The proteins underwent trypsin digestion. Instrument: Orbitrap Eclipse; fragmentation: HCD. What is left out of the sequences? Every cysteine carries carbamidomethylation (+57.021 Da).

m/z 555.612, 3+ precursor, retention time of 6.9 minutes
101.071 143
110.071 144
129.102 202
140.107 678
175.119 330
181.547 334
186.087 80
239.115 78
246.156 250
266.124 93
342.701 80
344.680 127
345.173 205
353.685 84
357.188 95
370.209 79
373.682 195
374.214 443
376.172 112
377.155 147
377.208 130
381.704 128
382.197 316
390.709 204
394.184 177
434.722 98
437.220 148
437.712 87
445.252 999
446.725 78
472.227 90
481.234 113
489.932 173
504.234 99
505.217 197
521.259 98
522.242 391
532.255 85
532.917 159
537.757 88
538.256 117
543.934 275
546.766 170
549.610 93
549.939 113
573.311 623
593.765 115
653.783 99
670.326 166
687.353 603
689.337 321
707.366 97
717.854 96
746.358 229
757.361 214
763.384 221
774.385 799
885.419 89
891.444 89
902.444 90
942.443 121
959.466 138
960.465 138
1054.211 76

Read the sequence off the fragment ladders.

Precursor (3+) at m/z 555.612: neutral mass 1663.814 Da.

y ions: C-terminus first, starting mass water plus a proton (19.018):
y1 175.119: +156.101 = R
y2 246.156: +71.037 = A
y3 374.214: +128.058 = Q
y4 445.252: +71.038 = A
y5 573.311: +128.059 = Q
y6 687.353: +114.042 = N
y7 774.385: +87.032 = S
y8 902.444: +128.059 = Q
y9 959.466: +57.022 = G
From the last y ion up to MH+: 705.36 = a stretch of undetermined residues

Reading from the N-terminal end, the b series starts at a proton (1.007):
b? 394.184: +393.177 = a stretch of undetermined residues
b? 522.242: +128.058 = Q
b? 763.384: +241.142 = a gap, perhaps L/I + Q
b? 891.444: +128.060 = Q

From b 522.242, y 959.466 and the neutral mass: 184.12 = a gap, perhaps A + L/I

Putting the steps together: [393.177 Da]Q[184.12 Da]GQSNQAQAR. This is not a full sequence.

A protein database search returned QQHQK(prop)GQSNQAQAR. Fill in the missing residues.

The gap of 393.177 is QQH, calculated 393.176.
The gap of 184.12 is K(prop), calculated 184.121.
Its calculated mass is 1663.814 Da, and the precursor gives 1663.814.

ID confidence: 90%
Peak assignments: 175.119 [y1]; 246.156 [y2]; 374.214 [y3]; 445.252 [y4]; 573.311 [y5]; 687.353 [y6]; 774.385 [y7]; 902.444 [y8]; 959.466 [y9]; 394.184 [b3]; 522.242 [b4]; 353.685 [b5^2]; 763.384 [b6]; 382.197 [b6^2]; 891.444 [b7]; 546.766 [b9^2]; 357.188 [y3-NH3]; 670.326 [y6-NH3]; 757.361 [y7-NH3]; 885.419 [y8-NH3]; 942.443 [y9-NH3]; 239.115 [b2-H2O]; 376.172 [b3-H2O]; 377.155 [b3-NH3]; 504.234 [b4-H2O]; 505.217 [b4-NH3]; 689.337 [b5-NH3]; 344.680 [b5-H2O^2]; 345.173 [b5-NH3^2]; 746.358 [b6-NH3]; 373.682 [b6-NH3^2]; 437.220 [b7-H2O^2]; 437.712 [b7-NH3^2]; 960.465 [b8-H2O]; 537.757 [b9-H2O^2]; 101.071 [a1]; 549.610 [parent-H2O^3]; 549.939 [parent-NH3^3]; 186.087 [int. GQ]; 266.124 [int. QH]; 370.209 [int. QK(prop)G]; 110.071 [imm H]; 538.256 [b9-H2O^2 isotope]